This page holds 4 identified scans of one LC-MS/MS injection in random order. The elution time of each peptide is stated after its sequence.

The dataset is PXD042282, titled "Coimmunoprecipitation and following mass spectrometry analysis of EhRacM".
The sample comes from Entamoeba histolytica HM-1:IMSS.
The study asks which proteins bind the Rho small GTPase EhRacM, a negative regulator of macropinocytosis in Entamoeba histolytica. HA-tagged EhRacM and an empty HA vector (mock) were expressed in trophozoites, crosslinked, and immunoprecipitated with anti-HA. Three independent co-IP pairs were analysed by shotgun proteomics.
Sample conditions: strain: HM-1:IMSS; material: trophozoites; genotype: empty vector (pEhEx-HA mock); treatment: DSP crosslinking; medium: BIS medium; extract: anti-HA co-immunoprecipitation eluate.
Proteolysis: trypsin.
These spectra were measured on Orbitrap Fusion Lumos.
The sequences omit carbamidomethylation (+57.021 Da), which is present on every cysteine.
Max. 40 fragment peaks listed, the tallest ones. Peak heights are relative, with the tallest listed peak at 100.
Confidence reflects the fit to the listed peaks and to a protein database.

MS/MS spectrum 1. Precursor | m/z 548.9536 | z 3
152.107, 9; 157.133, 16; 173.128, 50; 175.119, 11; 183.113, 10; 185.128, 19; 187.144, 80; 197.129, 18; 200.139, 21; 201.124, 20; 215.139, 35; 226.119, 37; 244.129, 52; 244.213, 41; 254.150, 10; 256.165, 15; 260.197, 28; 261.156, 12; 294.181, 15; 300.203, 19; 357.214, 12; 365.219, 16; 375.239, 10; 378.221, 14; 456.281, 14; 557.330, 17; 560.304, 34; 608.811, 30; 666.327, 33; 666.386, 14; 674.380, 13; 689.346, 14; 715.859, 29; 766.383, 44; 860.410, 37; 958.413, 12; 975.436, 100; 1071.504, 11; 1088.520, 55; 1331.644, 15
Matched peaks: 975.436: y9, 187.144: a2, 1088.520: y10, 244.129: int DK, 173.128: int TV-CO, 766.383: y14 2+, 860.410: y8, 215.139: b2, 560.304: y5, 666.327: y12 2+, 608.811: y11 2+, 715.859: y13 2+, 260.197: y2, 201.124: int TV, 197.129: b2-H2O, 557.330: b5, 1331.644: y12, 456.281: int VDKI, 689.346: y6, 357.214: int DKI, 958.413: y9-NH3, 1071.504: y10-NH3, 183.113: int TV-H2O
Suggested sequence: ITVDKIN(+0.98)GNEGNELK
Reliability: very strong, 99%
Eluted at 44.1 min

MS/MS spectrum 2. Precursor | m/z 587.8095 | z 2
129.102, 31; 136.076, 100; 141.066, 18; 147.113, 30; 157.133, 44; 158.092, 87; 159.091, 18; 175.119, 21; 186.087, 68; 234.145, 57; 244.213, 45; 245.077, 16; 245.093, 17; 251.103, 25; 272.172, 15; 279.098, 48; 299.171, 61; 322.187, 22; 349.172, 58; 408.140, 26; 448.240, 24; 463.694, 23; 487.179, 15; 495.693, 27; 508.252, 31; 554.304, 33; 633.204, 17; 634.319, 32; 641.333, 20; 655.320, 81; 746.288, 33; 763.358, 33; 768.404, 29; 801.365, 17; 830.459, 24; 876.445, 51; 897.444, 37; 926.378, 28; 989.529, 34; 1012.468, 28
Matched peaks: 158.092: a2, 186.087: b2, 299.171: b3, 349.172: y3, 234.145: y2, 876.445: y7, 989.529: y8, 763.358: y6, 634.319: y5, 129.102: y1-H2O, 147.113: y1, 448.240: y4, 159.091: imm W
Suggested sequence: NALLEWVN(+0.98)SK
Reliability: very strong, 99%
Eluted at 67.8 min

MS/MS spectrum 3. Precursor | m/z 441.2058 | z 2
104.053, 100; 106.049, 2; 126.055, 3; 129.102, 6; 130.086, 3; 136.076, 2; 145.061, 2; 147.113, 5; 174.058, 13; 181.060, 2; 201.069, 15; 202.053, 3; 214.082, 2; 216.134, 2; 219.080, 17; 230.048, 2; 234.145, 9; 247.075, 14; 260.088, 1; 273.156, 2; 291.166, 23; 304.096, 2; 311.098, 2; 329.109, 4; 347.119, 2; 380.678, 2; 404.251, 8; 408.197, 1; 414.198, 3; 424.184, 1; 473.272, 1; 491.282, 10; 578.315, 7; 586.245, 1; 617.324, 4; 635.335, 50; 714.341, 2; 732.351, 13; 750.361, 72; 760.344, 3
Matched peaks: 104.053: imm M, 750.361: y8, 635.335: y7, 291.166: y3, 219.080: a2, 247.075: b2, 732.351: y8-H2O, 491.282: y5, 234.145: y2, 404.251: y4, 578.315: y6, 129.102: y1-H2O, 147.113: y1, 617.324: y7-H2O, 130.086: y1-NH3, 304.096: b3, 145.061: int GS, 347.119: int N(+0.98)GSS, 273.156: y3-H2O, 230.048: b2-NH3, 216.134: y2-H2O, 260.088: int N(+0.98)GS, 473.272: y5-H2O
Suggested sequence: MN(+0.98)GSSLGSK
Reliability: very strong, 99%
Eluted at 23.5 min

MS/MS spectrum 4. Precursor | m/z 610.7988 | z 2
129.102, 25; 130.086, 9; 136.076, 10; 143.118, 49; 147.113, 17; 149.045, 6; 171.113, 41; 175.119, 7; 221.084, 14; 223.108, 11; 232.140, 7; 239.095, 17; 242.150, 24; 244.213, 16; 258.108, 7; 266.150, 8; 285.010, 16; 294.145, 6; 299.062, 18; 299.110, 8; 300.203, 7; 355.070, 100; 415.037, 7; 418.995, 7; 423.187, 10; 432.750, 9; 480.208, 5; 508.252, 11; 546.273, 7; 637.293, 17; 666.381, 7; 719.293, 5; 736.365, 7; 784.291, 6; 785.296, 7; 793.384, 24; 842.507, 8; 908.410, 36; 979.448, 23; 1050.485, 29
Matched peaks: 143.118: a2, 171.113: b2, 908.410: y8, 1050.485: y10, 242.150: b3, 793.384: y7, 979.448: y9, 637.293: y5, 508.252: y4, 736.365: y6, 175.119: y1, 232.140: y2, 258.108: int AAN(+0.98)
Suggested sequence: AVAAN(+0.98)GVEFEGR
Reliability: very strong, 99%
Eluted at 44.0 min